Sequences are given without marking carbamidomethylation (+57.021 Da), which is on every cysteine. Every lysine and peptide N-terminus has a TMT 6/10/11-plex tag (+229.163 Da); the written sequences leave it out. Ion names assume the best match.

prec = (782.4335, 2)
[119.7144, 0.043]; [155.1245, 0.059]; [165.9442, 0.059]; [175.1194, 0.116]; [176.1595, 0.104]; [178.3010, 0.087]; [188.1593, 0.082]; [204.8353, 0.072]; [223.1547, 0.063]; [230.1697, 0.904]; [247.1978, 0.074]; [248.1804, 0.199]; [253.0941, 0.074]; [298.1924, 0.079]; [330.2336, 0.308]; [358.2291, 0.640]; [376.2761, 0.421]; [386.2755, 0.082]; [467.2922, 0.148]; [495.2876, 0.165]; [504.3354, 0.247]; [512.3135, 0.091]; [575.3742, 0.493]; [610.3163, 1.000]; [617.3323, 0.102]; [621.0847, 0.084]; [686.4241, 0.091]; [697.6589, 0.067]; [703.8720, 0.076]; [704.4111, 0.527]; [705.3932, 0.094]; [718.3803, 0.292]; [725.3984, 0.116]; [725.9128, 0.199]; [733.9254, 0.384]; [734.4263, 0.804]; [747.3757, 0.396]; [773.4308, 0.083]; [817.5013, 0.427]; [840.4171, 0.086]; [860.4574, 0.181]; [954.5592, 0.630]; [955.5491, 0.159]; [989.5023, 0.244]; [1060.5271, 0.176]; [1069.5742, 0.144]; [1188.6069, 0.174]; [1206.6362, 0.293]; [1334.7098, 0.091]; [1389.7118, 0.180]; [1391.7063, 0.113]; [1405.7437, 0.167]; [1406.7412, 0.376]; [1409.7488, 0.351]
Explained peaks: 376.2761 y1 +K | 504.3354 y2 +Q | 575.3742 y3 +A | 704.4111 y4 +E | 817.5013 y5 +L | 954.5592 y6 +H | 1069.5742 y7 +D | 1206.6362 y8 +H | 358.2291 b1 +Q | 495.2876 b2 +H | 610.3163 b3 +D | 747.3757 b4 +H | 860.4574 b5 +L | 989.5023 b6 +E | 1060.5271 b7 +A | 1188.6069 b8 +Q | 330.2336 a1 | 467.2922 a2 | 773.4308 parent-H2O 2+ | 253.0941 internal HD | 230.1697 tag ion
Candidate: QHDHLEAQK
Estimated probability: 0.99
Chemical formula: C62[13C]8H112N18[15N]2O20 | Explained intensity: 60% | Species: Mus musculus | Precursor neutral mass: 1562.852 Da | Stretches of unproven order: none

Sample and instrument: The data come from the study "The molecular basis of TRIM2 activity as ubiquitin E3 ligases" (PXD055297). Species in the dataset: Homo sapiens and Mus musculus. Recorded for this sample: method: TMT isobaric labelling, high pH reversed-phase fractionation, nanoLC-MS/MS DDA; fraction: fraction 7. The digesting enzyme was trypsin. Precursors were fragmented using HCD.